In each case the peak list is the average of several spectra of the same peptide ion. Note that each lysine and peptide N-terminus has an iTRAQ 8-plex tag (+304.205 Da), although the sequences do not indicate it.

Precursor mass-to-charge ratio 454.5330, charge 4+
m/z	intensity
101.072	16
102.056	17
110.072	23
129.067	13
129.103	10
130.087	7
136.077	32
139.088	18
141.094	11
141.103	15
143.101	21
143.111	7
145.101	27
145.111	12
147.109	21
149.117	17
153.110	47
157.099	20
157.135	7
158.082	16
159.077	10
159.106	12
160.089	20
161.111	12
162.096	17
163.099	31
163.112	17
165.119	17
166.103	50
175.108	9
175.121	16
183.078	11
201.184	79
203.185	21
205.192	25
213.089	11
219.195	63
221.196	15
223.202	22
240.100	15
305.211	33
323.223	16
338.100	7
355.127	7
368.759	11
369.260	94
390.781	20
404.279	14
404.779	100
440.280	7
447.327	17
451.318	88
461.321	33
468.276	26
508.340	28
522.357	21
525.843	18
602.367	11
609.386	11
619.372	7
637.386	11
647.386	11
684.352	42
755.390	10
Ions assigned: [(101.072, "immonium Q"), (102.056, "immonium E"), (305.211, "tag ion"), (369.260, "b1++"), (404.779, "b2++"), (451.318, "y1"), (461.321, "b3++"), (522.357, "y2"), (525.843, "b4++"), (619.372, "y3-H2O"), (637.386, "y3"), (647.386, "b6++")]
Best candidate: KAIEQDAK (99%)
PTMs: only the fixed ones
Matched intensity: 30%
Bonds covered: 7 of 7

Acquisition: The sample is from Escherichia coli. Peptide fragmentation: HCD.